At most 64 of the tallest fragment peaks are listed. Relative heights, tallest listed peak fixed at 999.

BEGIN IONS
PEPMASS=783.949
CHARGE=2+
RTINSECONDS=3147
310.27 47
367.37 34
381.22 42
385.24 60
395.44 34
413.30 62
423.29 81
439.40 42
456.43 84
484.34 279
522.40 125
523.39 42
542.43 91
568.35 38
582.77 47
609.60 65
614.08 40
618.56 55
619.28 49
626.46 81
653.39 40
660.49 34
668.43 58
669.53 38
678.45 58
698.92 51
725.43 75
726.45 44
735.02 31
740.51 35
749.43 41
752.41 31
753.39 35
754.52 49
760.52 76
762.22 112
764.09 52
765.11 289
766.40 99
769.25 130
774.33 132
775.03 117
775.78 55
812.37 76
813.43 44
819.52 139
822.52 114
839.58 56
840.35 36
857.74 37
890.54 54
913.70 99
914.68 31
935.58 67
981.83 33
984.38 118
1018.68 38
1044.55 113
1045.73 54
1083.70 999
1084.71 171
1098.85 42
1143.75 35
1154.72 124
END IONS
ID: AVELAPQANVLAAATK
Confidence in the match: possible
Fragment ions: b4 = 413.30 | a5 = 456.43 | b5 = 484.34 | y11^2+ = 542.43 | prec-H2O^2+ = 775.03 | y11 = 1083.70 | y11 isotope = 1084.71 | y12 = 1154.72

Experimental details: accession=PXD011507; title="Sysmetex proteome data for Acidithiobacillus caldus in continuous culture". organism=Acidithiobacillus caldus. Experimental condition: strain: DSM 8584; genome: GCF_000175575.2; setting: axenic continuous culture, 38 °C; medium: Mackintosh basal salt medium with 5 mM potassium tetrathionate, pH 2.0. The enzyme used for digestion was trypsin. Fragmentation by CID; spectra measured on LTQ Orbitrap Elite. Expect fragment mass errors of up to 0.5 m/z.